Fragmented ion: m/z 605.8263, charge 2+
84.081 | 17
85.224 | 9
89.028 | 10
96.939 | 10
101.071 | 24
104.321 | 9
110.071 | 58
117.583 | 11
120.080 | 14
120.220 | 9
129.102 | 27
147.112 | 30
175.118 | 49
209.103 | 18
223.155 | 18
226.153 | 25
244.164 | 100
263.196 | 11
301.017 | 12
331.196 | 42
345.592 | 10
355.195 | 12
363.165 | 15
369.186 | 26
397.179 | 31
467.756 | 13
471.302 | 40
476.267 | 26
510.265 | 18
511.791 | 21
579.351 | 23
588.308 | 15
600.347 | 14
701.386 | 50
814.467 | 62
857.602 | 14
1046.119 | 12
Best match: STAHLTEPAKR (0.99)
PTMs: none | Chemical formula: C51H87N17O17 | Theoretical neutral mass: 1209.6466 Da | Mass error: -7.0 ppm | Protein: Cyclophilin TM1367-like domain-containing protein (NITMOv2_1453, A0A0K2GAA9) | Position in protein: 2-12 | Precursor neutral mass: 1209.638 Da
Fragment assignments:
- 175.12: y1
- 471.30: y4
- 600.35: y5
- 701.39: y6
- 814.47: y7
- 476.27: y8++
- 511.79: y9++
- 397.18: b4
- 510.27: b5
- 467.76: y8-NH3++
- 369.19: a4
- 209.10: int. AH
- 84.08: imm K-NH3
- 110.07: imm H

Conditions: Source organism: Nitrospira moscoviensis. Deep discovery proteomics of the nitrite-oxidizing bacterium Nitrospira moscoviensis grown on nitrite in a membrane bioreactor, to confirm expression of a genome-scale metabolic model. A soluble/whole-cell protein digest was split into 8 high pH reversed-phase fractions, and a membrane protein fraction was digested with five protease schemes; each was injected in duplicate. Experimental condition: run type: fraction series; strain: M-1; genome: NZ_CP011801.1; material: cells; medium: NOB mineral salts medium with nitrite; setting: membrane bioreactor, steady state; extract: soluble protein fraction, high pH reversed-phase fractionated; fraction: high pH fraction 2. The proteins were cleaved with trypsin. Acquired on Q Exactive.